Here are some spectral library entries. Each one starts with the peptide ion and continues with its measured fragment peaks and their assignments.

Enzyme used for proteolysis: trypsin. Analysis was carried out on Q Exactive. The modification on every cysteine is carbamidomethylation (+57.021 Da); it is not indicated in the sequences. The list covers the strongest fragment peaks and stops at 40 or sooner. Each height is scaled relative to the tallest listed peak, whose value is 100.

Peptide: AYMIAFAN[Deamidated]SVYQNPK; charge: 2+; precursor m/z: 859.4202
[1352.684, 12%] (y12)
[1239.605, 62%] (y11)
[1168.566, 63%] (y10)
[1167.574, 8%]
[1122.605, 39%]
[1021.497, 66%] (y9)
[1020.511, 8%]
[985.545, 47%]
[950.460, 76%] (y8)
[933.440, 11%] (y8-17)
[835.432, 50%] (y7)
[829.454, 14%]
[748.402, 18%] (y6)
[730.383, 8%]
[649.331, 40%] (y5)
[641.246, 31%]
[486.268, 16%] (y4)
[479.233, 12%] (b4)
[469.242, 8%] (y4-17)
[451.235, 9%] (a4)
[437.185, 8%]
[408.195, 9%] (YMI internal)
[406.172, 7%] (YQN internal)
[366.148, 54%] (b3)
[358.209, 31%] (y3)
[341.182, 13%] (y3-17)
[320.124, 15%]
[316.169, 10%] (MIA internal)
[306.145, 19%]
[303.178, 16%]
[292.129, 10%] (YQ internal)
[245.132, 10%] (MI internal)
[244.166, 19%] (y2)
[235.108, 100%] (b2)
[219.114, 9%] (AF internal)
[217.137, 17%] (MI-28 internal)
[207.113, 42%] (a2)
[198.937, 9%]
[136.076, 28%] (immonium Y)
[120.079, 17%] (immonium F)
Confidence in the match: near certain

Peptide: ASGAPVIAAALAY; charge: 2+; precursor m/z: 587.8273
[738.407, 5%] (b9)
[667.378, 6%] (b8)
[596.339, 5%] (b7)
[523.322, 13%] (PVIAAA internal)
[483.255, 5%] (b6)
[452.284, 8%] (PVIAA internal)
[442.451, 6%]
[381.248, 11%] (APVI internal)
[334.191, 10%]
[327.202, 8%] (IAAA internal)
[310.212, 13%] (PVI internal)
[299.138, 6%]
[287.134, 4%] (b4)
[259.165, 6%]
[259.139, 5%] (a4)
[257.196, 10%]
[256.165, 5%] (IAA internal)
[253.118, 13%] (y2)
[246.180, 11%]
[242.113, 4%]
[216.097, 13%] (b3)
[214.118, 9%] (AAA internal)
[201.122, 7%]
[198.087, 21%] (b3-18)
[197.128, 19%] (PV internal)
[185.164, 4%]
[185.128, 10%] (IA internal)
[182.081, 58%] (y1)
[173.128, 16%]
[169.133, 14%] (PV-28 internal)
[165.054, 27%]
[159.076, 4%] (b2)
[157.133, 6%] (IA-28 internal)
[147.112, 9%]
[141.065, 8%] (b2-18)
[136.075, 100%] (immonium Y)
[131.081, 5%] (a2)
[120.080, 31%]
[119.049, 10%]
[101.071, 6%]
Confidence in the match: near certain